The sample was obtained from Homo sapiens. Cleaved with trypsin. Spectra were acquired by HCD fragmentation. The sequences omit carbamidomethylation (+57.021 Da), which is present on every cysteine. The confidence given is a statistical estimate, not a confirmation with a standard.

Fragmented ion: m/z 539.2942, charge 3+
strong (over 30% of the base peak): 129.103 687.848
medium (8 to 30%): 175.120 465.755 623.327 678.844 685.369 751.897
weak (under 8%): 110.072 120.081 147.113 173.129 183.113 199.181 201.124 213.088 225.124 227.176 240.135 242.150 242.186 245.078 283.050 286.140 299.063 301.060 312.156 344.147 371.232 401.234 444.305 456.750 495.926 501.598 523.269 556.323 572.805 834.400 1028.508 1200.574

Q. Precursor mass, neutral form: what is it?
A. The value is 1614.861 Da, the product of (m/z − 1.00728) and 3.

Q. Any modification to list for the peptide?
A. Yes. The peptide carries the following: deamidation on Q7.

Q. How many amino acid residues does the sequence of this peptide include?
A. Peptide length = 13 residues.

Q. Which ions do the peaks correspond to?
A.
175.120,y1
444.305,y3
401.234,y6^2
465.755,y7^2
523.269,y8^2
572.805,y9^2
623.327,y10^2
687.848,y11^2
751.897,y12^2
501.598,y12^3
242.186,b2
371.232,b3
556.323,y4-NH3
685.369,y5-NH3
456.750,y7-H2O^2
1028.508,y8-NH3
678.844,y11-H2O^2
173.129,int. TV-CO
183.113,int. TV-H2O
201.124,int. TV
245.078,int. DQ[+0.9840]
344.147,int. VDQ[+0.9840]

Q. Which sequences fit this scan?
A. IKETVDQ[+0.9840]VEELRR, probability 99%